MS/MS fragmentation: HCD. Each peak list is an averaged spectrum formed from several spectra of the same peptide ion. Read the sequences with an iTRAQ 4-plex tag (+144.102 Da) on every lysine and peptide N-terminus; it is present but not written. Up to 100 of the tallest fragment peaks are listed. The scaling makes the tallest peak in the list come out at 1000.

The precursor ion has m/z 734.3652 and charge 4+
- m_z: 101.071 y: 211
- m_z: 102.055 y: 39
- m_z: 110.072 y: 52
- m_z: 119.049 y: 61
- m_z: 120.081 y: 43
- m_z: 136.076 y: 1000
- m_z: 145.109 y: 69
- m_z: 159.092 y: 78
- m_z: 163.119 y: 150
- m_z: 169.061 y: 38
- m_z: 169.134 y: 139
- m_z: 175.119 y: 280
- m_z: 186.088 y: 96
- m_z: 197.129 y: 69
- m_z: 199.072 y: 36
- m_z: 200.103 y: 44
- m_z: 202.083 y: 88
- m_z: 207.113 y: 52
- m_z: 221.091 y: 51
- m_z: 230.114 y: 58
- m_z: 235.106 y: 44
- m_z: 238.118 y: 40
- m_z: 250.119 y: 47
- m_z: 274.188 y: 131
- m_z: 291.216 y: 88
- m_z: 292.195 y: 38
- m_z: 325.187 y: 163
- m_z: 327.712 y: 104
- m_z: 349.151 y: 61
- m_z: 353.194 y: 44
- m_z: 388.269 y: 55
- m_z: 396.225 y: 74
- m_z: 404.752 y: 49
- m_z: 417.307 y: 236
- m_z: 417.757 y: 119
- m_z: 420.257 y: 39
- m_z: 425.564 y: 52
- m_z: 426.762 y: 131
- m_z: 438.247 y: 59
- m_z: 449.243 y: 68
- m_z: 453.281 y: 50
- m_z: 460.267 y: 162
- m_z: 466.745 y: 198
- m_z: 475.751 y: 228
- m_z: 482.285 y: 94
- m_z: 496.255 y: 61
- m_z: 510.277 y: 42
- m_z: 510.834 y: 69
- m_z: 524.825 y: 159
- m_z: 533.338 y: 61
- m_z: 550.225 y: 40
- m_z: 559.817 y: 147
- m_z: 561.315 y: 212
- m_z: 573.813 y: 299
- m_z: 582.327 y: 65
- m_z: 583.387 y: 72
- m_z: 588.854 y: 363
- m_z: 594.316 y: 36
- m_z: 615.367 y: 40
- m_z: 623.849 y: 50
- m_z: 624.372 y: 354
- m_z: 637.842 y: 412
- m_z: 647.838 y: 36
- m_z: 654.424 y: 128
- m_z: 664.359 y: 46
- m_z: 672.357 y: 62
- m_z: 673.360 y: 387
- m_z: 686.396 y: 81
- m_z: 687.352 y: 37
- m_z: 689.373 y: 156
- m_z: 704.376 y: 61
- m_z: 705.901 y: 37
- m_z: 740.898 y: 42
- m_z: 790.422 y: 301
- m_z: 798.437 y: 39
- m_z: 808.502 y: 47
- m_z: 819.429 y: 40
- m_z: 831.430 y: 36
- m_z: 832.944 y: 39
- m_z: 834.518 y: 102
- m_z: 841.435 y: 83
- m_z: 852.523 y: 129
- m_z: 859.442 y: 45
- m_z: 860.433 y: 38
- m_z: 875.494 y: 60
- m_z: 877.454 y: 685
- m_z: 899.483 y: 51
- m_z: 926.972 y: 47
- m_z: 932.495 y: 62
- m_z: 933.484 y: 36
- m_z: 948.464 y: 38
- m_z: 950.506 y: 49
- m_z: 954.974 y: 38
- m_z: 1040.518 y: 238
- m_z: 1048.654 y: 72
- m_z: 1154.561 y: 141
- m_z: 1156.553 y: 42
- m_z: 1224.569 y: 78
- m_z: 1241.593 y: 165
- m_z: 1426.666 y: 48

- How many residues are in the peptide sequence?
  23 amino acid residues.

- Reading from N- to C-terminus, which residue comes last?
  Arginine (R)

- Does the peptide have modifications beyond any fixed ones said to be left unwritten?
  Yes, this peptide has phosphorylation on S3.

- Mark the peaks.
  m/z 101.071: Imm-Q
m/z 136.076: Imm-Y
m/z 145.109: cleaved tag
m/z 159.092: Imm-W
m/z 169.134: int. PV-CO
m/z 175.119: y1+
m/z 186.088: int. GQ
m/z 197.129: int. PV
m/z 200.103: int. QA
m/z 202.083: int. SN
m/z 207.113: int. AY-CO
m/z 221.091: int. YG
m/z 230.114: int. TQ
m/z 235.106: int. AY
m/z 274.188: y2+
m/z 292.195: b3-H3PO4++
m/z 325.187: int. PVQ
m/z 327.712: b4-H3PO4++
m/z 349.151: int. YGQ
m/z 396.225: int. PVQA
m/z 417.307: b1+
m/z 426.762: b6-H3PO4++
m/z 460.267: y3+
m/z 466.745: b6-H2O++
m/z 475.751: b6++
m/z 524.825: b8-H3PO4++
m/z 561.315: y4+
m/z 573.813: b8++
m/z 583.387: b3-H3PO4+
m/z 588.854: b9-H3PO4++
m/z 594.316: int. PTPVQA
m/z 624.372: b10-H3PO4++
m/z 637.842: b9++
m/z 654.424: b4-H3PO4+
m/z 664.359: b10-H2O++
m/z 673.360: b10++
m/z 689.373: y5+
m/z 705.901: b11-H3PO4++
m/z 790.422: y6+
m/z 798.437: b13-H3PO4++
m/z 831.430: b5-H2O+
m/z 852.523: b6-H3PO4+
m/z 859.442: y7-H2O+
m/z 860.433: y7-NH3+
m/z 877.454: y7+
m/z 1040.518: y8+
m/z 1154.561: y9+
m/z 1224.569: y10-NH3+
m/z 1241.593: y10+
m/z 1426.666: y12+

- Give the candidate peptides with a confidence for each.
  KPS[+79.9663]APTPVQAYGQSNYSTQTWVR, 99%

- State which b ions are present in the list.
  b1, b6, b8, b9 and b10.

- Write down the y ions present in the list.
  y1, y2, y3, y4, y5, y6, y7, y8, y9, y10 and y12.

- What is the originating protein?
  Tensin-3 (Tns3, Q5SSZ5), residues 569 to 591.